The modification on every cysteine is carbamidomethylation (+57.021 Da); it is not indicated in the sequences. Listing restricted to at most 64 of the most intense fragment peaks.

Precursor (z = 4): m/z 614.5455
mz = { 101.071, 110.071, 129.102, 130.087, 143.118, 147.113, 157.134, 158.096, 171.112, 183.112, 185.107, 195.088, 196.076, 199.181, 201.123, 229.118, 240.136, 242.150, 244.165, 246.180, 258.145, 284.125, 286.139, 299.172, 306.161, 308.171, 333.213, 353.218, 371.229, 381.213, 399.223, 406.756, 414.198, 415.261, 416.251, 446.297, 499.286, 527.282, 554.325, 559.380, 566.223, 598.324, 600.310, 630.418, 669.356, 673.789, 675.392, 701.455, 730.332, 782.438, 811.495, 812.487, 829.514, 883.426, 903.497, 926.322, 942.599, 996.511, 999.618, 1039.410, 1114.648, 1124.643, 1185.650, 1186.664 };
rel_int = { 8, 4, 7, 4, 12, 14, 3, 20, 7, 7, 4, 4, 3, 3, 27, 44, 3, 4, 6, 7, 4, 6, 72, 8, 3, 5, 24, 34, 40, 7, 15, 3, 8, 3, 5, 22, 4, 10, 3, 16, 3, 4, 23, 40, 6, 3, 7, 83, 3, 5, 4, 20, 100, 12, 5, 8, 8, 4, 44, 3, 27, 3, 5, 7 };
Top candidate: RQSLDPADLLIGHIGGMDCCAR (90%)
Modified residues: only the fixed ones | Calculated monoisotopic mass: 2454.1566 Da | Intensity explained: 8% | Order not fixed by the main ion series: R1-D5, P6-D8, I11-H13, G15-D18, C19-R22
Fragment ions: 101.071 (imm(Q)), 110.071 (imm(H)), 566.223 (y4), 600.310 (b5), 673.789 (y12 2+), 730.332 (y13 2+), 883.426 (b8), 926.322 (y8), 996.511 (b9), 1039.410 (y9)
Looks chimeric with: LDGLQAAILSVK/2 at m/z 614.37, with 147.113 (y1), 229.118 (b2), 246.180 (y2), 286.139 (b3), 333.213 (y3), 399.223 (b4), 446.297 (y4), 527.282 (b5), 559.380 (y5), 630.418 (y6), 669.356 (b7), 701.455 (y7), 782.438 (b8), 829.514 (y8), 942.599 (y9), 999.618 (y10), 1114.648 (y11)

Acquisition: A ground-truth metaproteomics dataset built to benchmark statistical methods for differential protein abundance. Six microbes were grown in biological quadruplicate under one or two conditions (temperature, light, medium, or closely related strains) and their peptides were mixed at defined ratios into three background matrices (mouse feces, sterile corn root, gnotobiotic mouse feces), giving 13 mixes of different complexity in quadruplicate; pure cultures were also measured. The peptides result from digestion with trypsin. MS instrument: Orbitrap Exploris 480 | fragmentation: HCD.